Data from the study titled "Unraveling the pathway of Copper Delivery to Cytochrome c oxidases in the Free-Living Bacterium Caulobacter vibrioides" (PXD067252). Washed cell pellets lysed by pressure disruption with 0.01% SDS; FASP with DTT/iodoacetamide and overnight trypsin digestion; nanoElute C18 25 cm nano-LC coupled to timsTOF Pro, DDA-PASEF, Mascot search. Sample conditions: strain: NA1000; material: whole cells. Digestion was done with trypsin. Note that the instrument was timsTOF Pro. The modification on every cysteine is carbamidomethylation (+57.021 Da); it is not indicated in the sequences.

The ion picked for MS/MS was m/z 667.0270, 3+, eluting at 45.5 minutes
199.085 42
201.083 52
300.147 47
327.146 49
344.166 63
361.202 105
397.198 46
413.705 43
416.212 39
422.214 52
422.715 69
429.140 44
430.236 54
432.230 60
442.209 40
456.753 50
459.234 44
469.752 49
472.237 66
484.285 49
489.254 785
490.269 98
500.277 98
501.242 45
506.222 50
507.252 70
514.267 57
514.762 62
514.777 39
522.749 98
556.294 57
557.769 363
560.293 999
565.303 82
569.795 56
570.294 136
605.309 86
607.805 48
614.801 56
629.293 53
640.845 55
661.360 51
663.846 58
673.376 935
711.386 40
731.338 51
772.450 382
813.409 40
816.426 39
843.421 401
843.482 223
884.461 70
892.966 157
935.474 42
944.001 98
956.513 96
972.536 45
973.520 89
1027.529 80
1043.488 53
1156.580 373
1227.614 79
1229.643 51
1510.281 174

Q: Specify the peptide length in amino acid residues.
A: Its length is 18 residues.

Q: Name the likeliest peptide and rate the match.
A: LTEDRLDIAEAVLAGAWR, 99%

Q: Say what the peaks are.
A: 344.166 -> y2-NH3; 361.202 -> y2; 413.705 -> b7-NH3++; 422.214 -> b7++; 432.230 -> y3; 469.752 -> b8-H2O++; 472.237 -> y4-NH3; 489.254 -> y4; 514.267 -> b9++; 560.293 -> y5; 569.795 -> b10-H2O++; 605.309 -> b11-H2O++; 661.360 -> precursor-NH3+++; 663.846 -> b12++; 673.376 -> y6; 711.386 -> b13-H2O++; 772.450 -> y7; 843.421 -> b7; 843.482 -> y8; 884.461 -> y16-NH3++; 892.966 -> y16++; 956.513 -> b8; 972.536 -> y9; 1027.529 -> b9; 1156.580 -> b10; 1227.614 -> b11

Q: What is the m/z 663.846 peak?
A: It is b12++ at m/z 663.846: the first 12 residues (LTEDRLDIAEAV), charge 2+.